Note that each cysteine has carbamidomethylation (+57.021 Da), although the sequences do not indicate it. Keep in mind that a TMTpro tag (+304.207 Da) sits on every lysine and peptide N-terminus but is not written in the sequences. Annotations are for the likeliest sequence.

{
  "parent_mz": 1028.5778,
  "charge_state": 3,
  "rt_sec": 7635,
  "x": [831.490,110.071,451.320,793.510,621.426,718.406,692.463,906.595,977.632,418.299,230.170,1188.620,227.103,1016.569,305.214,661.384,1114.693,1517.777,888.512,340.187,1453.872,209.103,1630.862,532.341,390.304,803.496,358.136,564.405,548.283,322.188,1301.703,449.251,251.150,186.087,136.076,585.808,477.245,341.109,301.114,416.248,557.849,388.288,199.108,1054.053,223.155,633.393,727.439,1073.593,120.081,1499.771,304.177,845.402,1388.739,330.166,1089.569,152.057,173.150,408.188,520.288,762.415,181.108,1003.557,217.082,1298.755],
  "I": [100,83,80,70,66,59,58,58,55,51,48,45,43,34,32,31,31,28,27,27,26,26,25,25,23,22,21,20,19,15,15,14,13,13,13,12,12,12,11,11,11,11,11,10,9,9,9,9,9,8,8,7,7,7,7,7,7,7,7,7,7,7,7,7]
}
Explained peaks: 831.490 [b(5)] | 110.071 [H immonium] | 451.320 [y(1)] | 793.510 [y(5)] | 621.426 [y(3)] | 718.406 [b(4)] | 692.463 [y(4)] | 906.595 [y(6)] | 977.632 [y(7)] | 418.299 [b(1)] | 1188.620 [b(9)] | 227.103 [int. PE] | 1016.569 [b(7)] | 305.214 [tag ion] | 661.384 [b(3)] | 1114.693 [y(8)] | 1517.777 [b(12)] | 888.512 [b(6)] | 340.187 [int. ELP] | 1453.872 [y(11)] | 209.103 [int. HA] | 1630.862 [b(13)] | 532.341 [b(2)] | 390.304 [a(1)] | 803.496 [a(5)] | 358.136 [int. GQGD] | 564.405 [y(2)] | 548.283 [int. PELHA] | 322.188 [int. LHA] | 1301.703 [b(10)] | 251.150 [int. LH] | 186.087 [int. GQ] | 477.245 [int. PELH] | 301.114 [int. NEG] | 557.849 [y(8) 2+] | 199.108 [int. PE-CO] | 1054.053 [b(17) 2+] | 223.155 [int. LH-CO] | 633.393 [a(3)] | 727.439 [y(11) 2+] | 1073.593 [b(8)] | 1499.771 [b(12)-H2O] | 1388.739 [b(11)] | 330.166 [int. LSE] | 1089.569 [b(18) 2+] | 181.108 [int. HA-CO] | 217.082 [int. SE]
Sequence: INEGIGQGDLSELPELHALTAGLK, firm, 99%
Formula: C124[13C]14H229N31[15N]4O43
Error: -1.4 ppm
Bond coverage: 21 of 23
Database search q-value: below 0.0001
Source protein: Peroxisomal acyl-coenzyme A oxidase 1 (ACOX1, Q15067)
Organism: Homo sapiens
Residues whose order the peaks leave open: P14-L16

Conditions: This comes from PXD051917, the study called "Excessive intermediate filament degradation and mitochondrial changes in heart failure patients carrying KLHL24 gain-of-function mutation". The sample under study is from Homo sapiens. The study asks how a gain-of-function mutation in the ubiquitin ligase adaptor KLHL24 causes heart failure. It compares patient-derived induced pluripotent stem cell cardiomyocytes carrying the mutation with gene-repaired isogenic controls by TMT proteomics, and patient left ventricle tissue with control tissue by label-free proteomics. Enzymatic digestion was performed using trypsin. Data were collected with HCD fragmentation on Orbitrap Exploris 480.